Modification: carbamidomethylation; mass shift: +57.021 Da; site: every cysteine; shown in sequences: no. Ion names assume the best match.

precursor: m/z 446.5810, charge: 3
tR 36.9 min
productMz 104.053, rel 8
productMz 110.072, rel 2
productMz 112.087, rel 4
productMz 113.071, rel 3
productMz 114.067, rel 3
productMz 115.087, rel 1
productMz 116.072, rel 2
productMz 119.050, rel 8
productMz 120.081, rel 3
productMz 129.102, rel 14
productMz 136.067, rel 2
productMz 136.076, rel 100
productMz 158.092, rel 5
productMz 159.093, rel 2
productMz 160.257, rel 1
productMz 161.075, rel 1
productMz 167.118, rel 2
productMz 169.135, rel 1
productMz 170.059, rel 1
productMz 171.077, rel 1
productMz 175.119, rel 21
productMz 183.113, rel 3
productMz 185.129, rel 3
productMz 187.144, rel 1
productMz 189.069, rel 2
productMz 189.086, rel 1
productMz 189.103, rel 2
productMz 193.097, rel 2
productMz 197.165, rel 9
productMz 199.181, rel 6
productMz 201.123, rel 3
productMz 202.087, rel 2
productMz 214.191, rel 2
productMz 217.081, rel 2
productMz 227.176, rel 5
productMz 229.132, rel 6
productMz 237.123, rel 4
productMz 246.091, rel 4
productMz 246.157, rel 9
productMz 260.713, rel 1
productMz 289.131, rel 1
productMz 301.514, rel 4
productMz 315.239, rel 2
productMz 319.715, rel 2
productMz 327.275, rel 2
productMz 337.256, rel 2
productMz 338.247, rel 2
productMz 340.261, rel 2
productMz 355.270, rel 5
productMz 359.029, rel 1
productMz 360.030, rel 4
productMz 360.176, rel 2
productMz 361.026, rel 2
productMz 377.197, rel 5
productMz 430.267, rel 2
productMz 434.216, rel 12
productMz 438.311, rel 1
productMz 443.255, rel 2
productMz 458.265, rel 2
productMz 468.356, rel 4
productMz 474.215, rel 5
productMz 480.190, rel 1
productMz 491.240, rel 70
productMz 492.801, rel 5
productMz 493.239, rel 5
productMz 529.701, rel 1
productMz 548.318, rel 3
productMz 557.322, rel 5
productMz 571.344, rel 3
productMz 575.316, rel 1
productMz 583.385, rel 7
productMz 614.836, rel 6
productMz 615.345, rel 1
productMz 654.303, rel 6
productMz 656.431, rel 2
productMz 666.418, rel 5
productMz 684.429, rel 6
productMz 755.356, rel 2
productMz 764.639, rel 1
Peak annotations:
mz,ion
175.119,y(1) +R
246.157,y(2) +A
377.197,y(3) +M
189.103,y(3)^2
434.216,y(4) +G
491.240,y(5) +G
654.303,y(6) +Y
755.356,y(7) +T
355.270,b(3) +KII
468.356,b(4) +I
583.385,b(5) +D
684.429,b(6) +T
158.092,y(1)-NH3
229.132,y(2)-NH3
360.176,y(3)-NH3
474.215,y(5)-NH3
337.256,b(3)-H2O
338.247,b(3)-NH3
169.135,b(3)-H2O^2
666.418,b(6)-H2O
214.191,a(2)
327.275,a(3)
656.431,a(6)
161.075,internal GM-CO
189.069,internal GM
189.086,internal DT-CO
199.181,internal II-CO
217.081,internal DT
227.176,internal II
246.091,internal GGM
340.261,internal III
104.053,immonium M
112.087,immonium R-NH3
136.076,immonium Y
Interpretation: KIIIDTYGGMAR
P(correct): 0.99
Elemental formula: C59H100N16O17S
Error: +2.9 ppm
Backbone bonds with an ion: 9 of 11
Neutral mass: 1336.721 Da

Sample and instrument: Material from Streptomyces peucetius subsp. caesius was analysed. Peptides were produced with trypsin as the protease. Tandem mass spectra were obtained on Q Exactive HF by means of HCD fragmentation.